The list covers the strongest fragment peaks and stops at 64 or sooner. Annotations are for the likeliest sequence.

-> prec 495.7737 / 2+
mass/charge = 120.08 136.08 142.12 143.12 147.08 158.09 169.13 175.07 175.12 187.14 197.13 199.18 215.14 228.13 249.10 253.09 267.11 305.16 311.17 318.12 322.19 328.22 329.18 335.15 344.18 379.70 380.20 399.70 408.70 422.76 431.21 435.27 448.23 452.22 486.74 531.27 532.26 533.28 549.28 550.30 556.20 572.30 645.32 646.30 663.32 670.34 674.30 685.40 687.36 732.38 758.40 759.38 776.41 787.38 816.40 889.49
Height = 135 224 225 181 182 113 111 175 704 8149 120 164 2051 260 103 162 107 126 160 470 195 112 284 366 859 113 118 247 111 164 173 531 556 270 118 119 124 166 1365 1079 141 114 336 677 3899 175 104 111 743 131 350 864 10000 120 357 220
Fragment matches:
* 175.12 = y1 +R
* 335.15 = y2 +C(cam)
* 448.23 = y3 +L
* 549.28 = y4 +T
* 663.32 = y5 +N
* 776.41 = y6 +L
* 889.49 = y7 +I
* 215.14 = b2 +TI
* 328.22 = b3 +L
* 158.09 = y1-17
* 318.12 = y2-17
* 431.21 = y3-17
* 531.27 = y4-18
* 532.26 = y4-17
* 645.32 = y5-18
* 646.30 = y5-17
* 758.40 = y6-18
* 759.38 = y6-17
* 379.70 = y6-18(2+)
* 380.20 = y6-17(2+)
* 197.13 = b2-18
* 187.14 = a2
* 228.13 = int. LN
* 311.17 = int. LNT-18
* 329.18 = int. LNT
Leading candidate: TILNTLC(cam)R
ID confidence: 99%
Other possibilities: none
Chemical formula: C41H75N13O13S; Precursor error: +0.0 ppm; Organism: Mus musculus; Measured neutral mass: 989.533 Da; Order not fixed by the main ion series: none

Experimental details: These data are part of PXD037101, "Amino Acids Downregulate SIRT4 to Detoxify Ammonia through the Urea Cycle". The sample is from Mus musculus. The sample: material: liver; extract: carbamyl-lysine peptide immunoenrichment. Proteins were digested with trypsin. Mass spectrometer: Orbitrap Fusion Lumos. Fragmentation method: HCD.